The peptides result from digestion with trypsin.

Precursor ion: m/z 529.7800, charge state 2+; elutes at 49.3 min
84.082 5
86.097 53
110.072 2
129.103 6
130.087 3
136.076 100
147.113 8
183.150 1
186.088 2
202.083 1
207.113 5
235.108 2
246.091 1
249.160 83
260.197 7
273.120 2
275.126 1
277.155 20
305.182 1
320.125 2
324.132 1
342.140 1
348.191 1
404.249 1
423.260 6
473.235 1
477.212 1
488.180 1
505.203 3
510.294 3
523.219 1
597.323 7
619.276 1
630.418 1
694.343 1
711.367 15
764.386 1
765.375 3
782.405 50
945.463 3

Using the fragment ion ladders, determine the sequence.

The precursor sits at m/z 529.7800 with charge 2+, so the neutral mass is 1057.545 Da.

Start at 19.018 (water plus a proton) and follow the y series from the C-terminus:
y1 147.113: +128.095 = K
y2 260.197: +113.084 = L/I
y3 423.260: +163.063 = Y
y4 510.294: +87.034 = S
y5 597.323: +87.029 = S
y6 711.367: +114.044 = N
y7 782.405: +71.038 = A
y8 945.463: +163.058 = Y
Gap between the last y ion and the whole peptide (MH+): 113.09 = L/I

Starting from a proton (1.007), the b series reads from the N-terminus:
b2 277.155: +276.148 = a gap that could be L/I + Y
b3 348.191: +71.036 = A

The spectrum matches LYANSSYLK, whose calculated mass is 1057.544 Da. Telling L from I takes more than these masses.

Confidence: 99%
Explained peaks: 84.082 = immonium K-NH3; 86.097 = immonium L/I; 129.103 = y1-H2O; 130.087 = y1-NH3; 136.076 = immonium Y; 147.113 = y1; 186.088 = int AN; 202.083 = int NS; 207.113 = int YA-CO; 235.108 = int YA; 249.160 = a2; 260.197 = y2; 273.120 = int ANS; 277.155 = b2; 348.191 = b3; 423.260 = y3; 473.235 = y8^2; 510.294 = y4; 597.323 = y5; 619.276 = b6-NH3; 694.343 = y6-NH3; 711.367 = y6; 765.375 = y7-NH3; 782.405 = y7; 945.463 = y8